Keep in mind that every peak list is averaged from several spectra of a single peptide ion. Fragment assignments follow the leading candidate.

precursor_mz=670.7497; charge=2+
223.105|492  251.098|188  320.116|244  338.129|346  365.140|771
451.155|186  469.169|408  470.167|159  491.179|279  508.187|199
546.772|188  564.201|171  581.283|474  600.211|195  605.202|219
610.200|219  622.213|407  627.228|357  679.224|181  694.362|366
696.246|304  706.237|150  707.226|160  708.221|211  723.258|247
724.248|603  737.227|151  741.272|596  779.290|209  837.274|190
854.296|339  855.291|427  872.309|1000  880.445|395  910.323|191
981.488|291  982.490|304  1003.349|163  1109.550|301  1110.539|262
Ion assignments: 223.105 (y2), 338.129 (y3), 469.169 (y4), 600.211 (y5), 251.098 (b2), 365.140 (b3), 627.228 (b5), 741.272 (b6), 872.309 (b7), 1003.349 (b8), 320.116 (y3-H2O), 451.155 (y4-H2O), 696.246 (y6-H2O), 610.200 (b5-NH3), 723.258 (b6-H2O), 724.248 (b6-NH3), 854.296 (b7-H2O), 855.291 (b7-NH3), 491.179 (int. NFDN), 470.167 (y4 isotope)
Best candidate: SYNFDNMMDGF (prob. 0.99)
PTMs: none
Monoisotopic mass: 1339.4849 Da
Explained intensity: 60%
Backbone bonds with an ion: 7 of 10
Residues the ladder does not order: S1-Y2, F4-D5, G10-F11

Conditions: The sample derives from Zea mays. Fragmentation was done with CID.